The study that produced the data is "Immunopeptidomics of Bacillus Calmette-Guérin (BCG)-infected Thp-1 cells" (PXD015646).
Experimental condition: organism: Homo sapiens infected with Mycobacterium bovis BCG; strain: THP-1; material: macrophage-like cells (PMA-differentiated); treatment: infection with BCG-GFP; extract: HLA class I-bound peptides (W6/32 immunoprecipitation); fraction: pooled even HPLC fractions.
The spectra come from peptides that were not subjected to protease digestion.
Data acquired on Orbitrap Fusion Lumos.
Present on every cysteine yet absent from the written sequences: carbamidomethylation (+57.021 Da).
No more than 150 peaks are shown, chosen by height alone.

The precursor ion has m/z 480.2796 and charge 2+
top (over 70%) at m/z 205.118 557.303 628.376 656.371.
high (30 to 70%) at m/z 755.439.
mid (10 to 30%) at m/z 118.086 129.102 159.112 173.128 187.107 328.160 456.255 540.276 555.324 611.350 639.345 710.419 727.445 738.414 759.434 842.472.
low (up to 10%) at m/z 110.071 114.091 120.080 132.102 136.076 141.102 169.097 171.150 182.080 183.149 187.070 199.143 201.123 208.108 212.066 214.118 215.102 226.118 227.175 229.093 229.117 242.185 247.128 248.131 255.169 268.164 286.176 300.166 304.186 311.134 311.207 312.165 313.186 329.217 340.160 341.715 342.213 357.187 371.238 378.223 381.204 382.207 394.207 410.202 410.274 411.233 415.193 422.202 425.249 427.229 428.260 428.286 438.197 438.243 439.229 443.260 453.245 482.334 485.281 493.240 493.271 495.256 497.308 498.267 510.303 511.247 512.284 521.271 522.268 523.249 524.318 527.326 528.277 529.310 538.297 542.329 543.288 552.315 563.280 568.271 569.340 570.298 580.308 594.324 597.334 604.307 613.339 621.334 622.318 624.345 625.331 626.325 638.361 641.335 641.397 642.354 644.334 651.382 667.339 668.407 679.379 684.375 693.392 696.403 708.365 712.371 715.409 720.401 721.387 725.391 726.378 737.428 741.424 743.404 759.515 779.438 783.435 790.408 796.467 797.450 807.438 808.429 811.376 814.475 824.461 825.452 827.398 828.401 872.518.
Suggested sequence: SLKNNVVSV, 0.99
Calculated monoisotopic mass: 958.5447 Da; Precursor mass error: -0.1 ppm; Bond coverage: 8 of 8; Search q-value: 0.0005; From protein: Transforming growth factor-beta-induced protein ig-h3 (TGFBI, Q15582); Protein positions: 600-608; Measured neutral mass: 958.545 Da
Ion assignments: 118.086 is y1+, 171.150 is internal VV-CO, 173.128 is a2+, 187.107 is y2-H2O+, 199.143 is internal VV, 201.123 is b2+, 205.118 is y2+, 214.118 is internal NV, 229.093 is internal NN, 242.185 is internal LK, 286.176 is y3-H2O+, 304.186 is y3+, 311.207 is b3-H2O+, 313.186 is internal NVV, 328.160 is internal NNV, 329.217 is b3+, 357.187 is internal KNN, 378.223 is b7++, 425.249 is b4-H2O+, 427.229 is internal NNVV, 443.260 is b4+, 456.255 is internal KNNV, 529.310 is a5+, 540.276 is b5-NH3+, 557.303 is b5+, 628.376 is a6+, 638.361 is b6-H2O+, 639.345 is b6-NH3+, 656.371 is b6+, 727.445 is a7+, 737.428 is b7-H2O+, 738.414 is b7-NH3+, 741.424 is y7-H2O+, 755.439 is b7+, 759.434 is y7+, 814.475 is a8+, 824.461 is b8-H2O+, 825.452 is b8-NH3+, 842.472 is b8+, 872.518 is y8+